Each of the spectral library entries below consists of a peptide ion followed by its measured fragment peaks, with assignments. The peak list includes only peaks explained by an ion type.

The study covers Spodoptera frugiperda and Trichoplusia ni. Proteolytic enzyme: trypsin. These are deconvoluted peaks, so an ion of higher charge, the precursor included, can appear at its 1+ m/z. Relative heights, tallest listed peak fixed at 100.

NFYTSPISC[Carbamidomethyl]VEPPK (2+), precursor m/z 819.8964
120.0809	40	F immonium
129.1019	46	y1-18
136.0758	40	Y immonium
147.1128	8	y1
234.1242	89	a2
244.1654	11	y2
262.1188	54	b2
341.2188	100	y3
407.1710	9	b3-18
425.1817	32	b3
816.3879	11	y7
1026.5339	84	y9
1113.5688	52	y10
1214.6150	50	y11
1377.6804	19	y12
Posterior probability: 0.99

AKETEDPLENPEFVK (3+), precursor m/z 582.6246
120.0808	8	F immonium
129.1023	18	y1-18
130.0863	6	y1-17
147.1130	8	y1
197.1285	7	y3^2+
212.1029	5	internal NP
227.1027	8	internal PE
310.1760	7	y5^2+
374.1683	8	internal PEF
393.2481	10	y3
559.2698	9	b5
619.3454	69	y5
656.2887	33	b6-18
674.2988	100	b6
733.3894	42	y6
771.3522	20	b7
862.4340	72	y7
884.4377	34	b8
Posterior probability: 0.99

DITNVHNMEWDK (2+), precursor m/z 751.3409
129.1030	15	y1-18
130.0867	12	y1-17
147.1134	11	y1
201.1232	100	a2
216.0973	19	internal TN
229.1187	52	b2
252.1104	12	internal HN
262.1414	20	y2
330.1693	13	b3
448.2185	14	y3
637.2845	33	y10^2+
708.2985	13	y5
822.3491	34	y6
959.4058	97	y7
1058.4845	12	y8
1273.5546	38	y10
Posterior probability: 0.99

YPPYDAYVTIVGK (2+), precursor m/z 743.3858
129.1026	4	y1-18
136.0761	35	Y immonium
147.1128	4	y1
204.1338	19	y2
233.1288	43	a2
235.1087	2	internal AY
261.1235	17	b2
303.2038	16	y3
358.1772	3	b3
376.1512	8	internal PYD
447.1878	4	internal PYDA
517.3348	7	y5
610.2532	11	internal PYDAY
707.3083	3	b6
779.4767	4	y7
850.5011	3	y8
965.5382	12	y9
1128.5897	7	y10
1225.6486	96	y11
1322.6986	100	y12
Posterior probability: 0.99